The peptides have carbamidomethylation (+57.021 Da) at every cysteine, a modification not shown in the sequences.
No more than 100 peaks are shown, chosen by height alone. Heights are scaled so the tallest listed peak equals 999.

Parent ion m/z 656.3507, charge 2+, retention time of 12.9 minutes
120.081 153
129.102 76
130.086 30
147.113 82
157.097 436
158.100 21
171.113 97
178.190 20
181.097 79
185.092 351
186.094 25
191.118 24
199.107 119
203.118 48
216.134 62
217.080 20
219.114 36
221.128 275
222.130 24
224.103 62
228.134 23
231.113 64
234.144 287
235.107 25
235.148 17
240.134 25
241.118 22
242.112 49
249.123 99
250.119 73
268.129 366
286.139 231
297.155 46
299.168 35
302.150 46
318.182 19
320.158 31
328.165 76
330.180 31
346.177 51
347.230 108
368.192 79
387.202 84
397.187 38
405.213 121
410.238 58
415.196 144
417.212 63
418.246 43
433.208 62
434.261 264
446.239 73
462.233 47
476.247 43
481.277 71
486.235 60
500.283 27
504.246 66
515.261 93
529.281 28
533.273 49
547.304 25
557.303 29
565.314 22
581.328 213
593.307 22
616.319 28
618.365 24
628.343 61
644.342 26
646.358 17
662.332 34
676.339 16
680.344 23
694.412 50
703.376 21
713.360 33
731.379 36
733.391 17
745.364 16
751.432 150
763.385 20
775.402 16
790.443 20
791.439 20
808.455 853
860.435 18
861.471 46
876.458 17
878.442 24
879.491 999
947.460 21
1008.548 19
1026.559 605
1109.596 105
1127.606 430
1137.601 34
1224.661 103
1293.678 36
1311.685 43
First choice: SPTFAGGLFSISK (confidence 99%)
Formula: C61H94N14O18
Calculated monoisotopic mass: 1310.6871 Da
Error: -0.2 ppm
Matched intensity: 82%
Residues the ladder does not order: none
Assigned peaks:
Imm-F	120.081
y1-18	129.102
y1-17	130.086
y1	147.113
a2	157.097
a2 isotope	158.100
internal-GL	171.113
internal-PT-18	181.097
b2	185.092
b2 isotope	186.094
internal-FA-28	191.118
internal-PT	199.107
y2-18	216.134
internal-FA	219.114
internal-TF-28	221.128
internal-TF-28 isotope	222.130
internal-GGL	228.134
internal-TF-18	231.113
y2	234.144
internal-FS	235.107
y2 isotope	235.148
internal-TF	249.123
b3-18	268.129
b3	286.139
internal-TFA-18	302.150
internal-GLF	318.182
internal-TFA	320.158
internal-PTF-18	328.165
internal-PTF	346.177
y3	347.230
a4	405.213
b4-18	415.196
internal-PTFA	417.212
b4	433.208
y4	434.261
a5	476.247
b5-18	486.235
b5	504.246
y5	581.328
y6	694.412
b8-18	713.360
y7	751.432
y8-18	790.443
y8-18 isotope	791.439
y8	808.455
b9-18	860.435
b9	878.442
y9	879.491
b10-18	947.460
y10-18	1008.548
y10	1026.559
y11-18	1109.596
y11	1127.606
y12	1224.661
parent	1311.685

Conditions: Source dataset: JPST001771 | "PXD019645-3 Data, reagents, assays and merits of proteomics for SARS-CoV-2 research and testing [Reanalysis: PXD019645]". Experimental condition: material: cells. The sample was digested using trypsin. MS instrument: Orbitrap Fusion Lumos.